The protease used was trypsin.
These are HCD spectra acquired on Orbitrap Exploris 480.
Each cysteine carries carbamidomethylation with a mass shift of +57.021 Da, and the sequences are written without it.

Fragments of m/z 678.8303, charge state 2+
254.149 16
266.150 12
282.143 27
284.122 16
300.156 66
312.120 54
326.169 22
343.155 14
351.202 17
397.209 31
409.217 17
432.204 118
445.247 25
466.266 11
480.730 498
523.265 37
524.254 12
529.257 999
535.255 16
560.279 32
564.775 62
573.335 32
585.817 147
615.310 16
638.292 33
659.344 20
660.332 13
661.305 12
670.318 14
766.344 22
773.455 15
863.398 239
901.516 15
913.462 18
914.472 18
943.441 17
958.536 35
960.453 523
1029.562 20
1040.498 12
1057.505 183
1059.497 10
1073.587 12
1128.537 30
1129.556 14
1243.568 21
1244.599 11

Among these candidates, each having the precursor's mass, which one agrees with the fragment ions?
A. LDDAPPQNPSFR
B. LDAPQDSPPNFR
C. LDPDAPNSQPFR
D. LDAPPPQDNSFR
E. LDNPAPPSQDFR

Answer: D
Matched b and y ion counts: 4 for A, 9 for B, 4 for C, 15 for D and 4 for E.

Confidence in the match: 99%
Fragment matches: 266.15 APP internal, 282.14 b3-H2O, 284.12 DAP internal, 300.16 b3, 397.21 b4, 409.22 y3, 432.20 y7^2+, 480.73 y8^2+, 523.27 y4, 529.26 y9^2+, 535.26 PPPQD internal, 564.78 y10^2+, 638.29 y5, 670.32 precursor-NH3^2+, 766.34 y6, 863.40 y7, 960.45 y8, 1057.51 y9, 1128.54 y10, 1243.57 y11